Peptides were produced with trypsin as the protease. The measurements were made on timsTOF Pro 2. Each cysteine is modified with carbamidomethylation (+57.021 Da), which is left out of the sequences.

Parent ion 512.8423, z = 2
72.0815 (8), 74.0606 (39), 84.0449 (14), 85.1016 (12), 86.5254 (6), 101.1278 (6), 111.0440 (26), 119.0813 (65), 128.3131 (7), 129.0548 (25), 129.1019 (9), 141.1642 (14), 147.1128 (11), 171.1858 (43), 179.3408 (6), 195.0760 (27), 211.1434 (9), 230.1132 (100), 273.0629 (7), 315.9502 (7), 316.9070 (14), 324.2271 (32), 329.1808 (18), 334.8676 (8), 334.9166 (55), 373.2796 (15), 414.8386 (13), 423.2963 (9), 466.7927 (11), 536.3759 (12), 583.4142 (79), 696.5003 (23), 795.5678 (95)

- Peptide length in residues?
  Residues: 9.

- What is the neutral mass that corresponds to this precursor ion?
  Applying (m/z − 1.00728) × 2 yields 1023.670 Da.

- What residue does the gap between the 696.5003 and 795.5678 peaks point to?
  gap=99.0675; residue=valine (V); residue mass=99.0684

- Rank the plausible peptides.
  TQVLPILIK
Match confidence: 99%

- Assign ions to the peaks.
  230.1132 b2, 795.5678 y7, 583.4142 y5, 74.0606 a1, 324.2271 internal LPI, 696.5003 y6, 329.1808 b3, 373.2796 y3, 84.0449 Q-NH3 immonium, 147.1128 y1, 211.1434 internal LP, 423.2963 internal VLPI, 129.1019 y1-H2O, 72.0815 V immonium

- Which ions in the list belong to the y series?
  y1, y3, y5, y6 and y7.

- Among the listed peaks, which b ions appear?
  b2 and b3.